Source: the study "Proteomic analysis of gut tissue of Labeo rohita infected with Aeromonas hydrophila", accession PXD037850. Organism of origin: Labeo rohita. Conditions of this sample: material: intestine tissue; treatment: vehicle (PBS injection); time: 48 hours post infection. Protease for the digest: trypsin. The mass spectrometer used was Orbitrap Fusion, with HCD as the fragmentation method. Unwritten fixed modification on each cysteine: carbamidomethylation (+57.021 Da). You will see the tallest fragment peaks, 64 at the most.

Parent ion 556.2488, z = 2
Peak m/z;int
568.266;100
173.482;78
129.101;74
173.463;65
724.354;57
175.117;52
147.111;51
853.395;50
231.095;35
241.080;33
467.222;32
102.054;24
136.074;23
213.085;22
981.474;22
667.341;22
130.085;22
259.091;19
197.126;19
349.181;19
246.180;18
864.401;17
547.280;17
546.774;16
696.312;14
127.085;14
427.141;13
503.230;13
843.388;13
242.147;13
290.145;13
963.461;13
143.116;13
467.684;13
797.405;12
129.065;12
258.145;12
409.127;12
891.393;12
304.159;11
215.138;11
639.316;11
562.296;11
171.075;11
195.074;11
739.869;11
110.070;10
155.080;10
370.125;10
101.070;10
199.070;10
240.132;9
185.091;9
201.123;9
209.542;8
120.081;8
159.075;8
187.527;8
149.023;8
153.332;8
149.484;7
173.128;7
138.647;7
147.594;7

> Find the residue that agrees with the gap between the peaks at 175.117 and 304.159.
The observed gap, 129.042, agrees with the residue mass of glutamate (E), 129.043.

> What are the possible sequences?
EEEGVTYER
Estimated confidence: 0.99

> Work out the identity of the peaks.
- 568.266: y(4)
- 724.354: y(6)
- 175.117: y(1)
- 853.395: y(7)
- 231.095: a(2)
- 241.080: b(2)-H2O
- 467.222: y(3)
- 102.054: a(1)
- 136.074: Y immonium
- 667.341: y(5)
- 259.091: b(2)
- 427.141: b(4)-H2O
- 304.159: y(2)
- 370.125: b(3)-H2O

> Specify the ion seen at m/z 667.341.
You are looking at y(5) at m/z 667.341, which corresponds to the last 5 residues (VTYER), charge 1+.

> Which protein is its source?
DEP domain-containing mTOR-interacting isoform X1 (ROHU_019517, A0A498N5V1), residues 150 to 158; it is shared, with other genes numbering 1.

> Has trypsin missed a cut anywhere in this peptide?
Missed cleavages: none.

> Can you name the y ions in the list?
y1, y2, y3, y4, y5, y6 and y7.